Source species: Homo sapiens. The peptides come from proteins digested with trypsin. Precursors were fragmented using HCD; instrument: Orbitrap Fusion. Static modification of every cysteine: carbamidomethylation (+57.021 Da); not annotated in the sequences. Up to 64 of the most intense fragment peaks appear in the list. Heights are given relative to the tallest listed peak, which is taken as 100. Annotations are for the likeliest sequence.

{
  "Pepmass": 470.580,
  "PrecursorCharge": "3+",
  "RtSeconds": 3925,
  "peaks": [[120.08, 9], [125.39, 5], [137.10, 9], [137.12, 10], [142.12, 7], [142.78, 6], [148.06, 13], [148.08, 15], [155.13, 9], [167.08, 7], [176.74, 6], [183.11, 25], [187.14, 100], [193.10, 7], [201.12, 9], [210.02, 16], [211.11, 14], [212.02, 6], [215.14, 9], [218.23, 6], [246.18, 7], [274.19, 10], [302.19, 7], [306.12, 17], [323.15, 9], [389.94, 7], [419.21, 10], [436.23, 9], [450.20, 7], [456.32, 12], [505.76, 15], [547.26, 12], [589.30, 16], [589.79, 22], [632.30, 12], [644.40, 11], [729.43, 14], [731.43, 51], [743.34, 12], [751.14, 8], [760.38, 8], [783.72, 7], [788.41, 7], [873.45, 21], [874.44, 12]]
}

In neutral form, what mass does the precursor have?
1408.718 Da, from (m/z − 1.00728) × 3.

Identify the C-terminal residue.
That is lysine (K).

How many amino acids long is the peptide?
Number of residues: 12.

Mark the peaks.
y1 155.13
y2 302.19
y5 632.30
y6 760.38
y7 873.45
y8 2+ 505.76
b2 215.14
y1-H2O 137.12
y6-NH3 743.34
y10-H2O 2+ 589.30
y10-NH3 2+ 589.79
a2 187.14
QGH internal 323.15
IQGH internal 436.23
F immonium 120.08

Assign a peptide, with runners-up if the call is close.
1. TIQGHLQSENFK(+8) - very high, 99%

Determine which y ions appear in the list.
y1, y2, y5, y6, y7 and y8.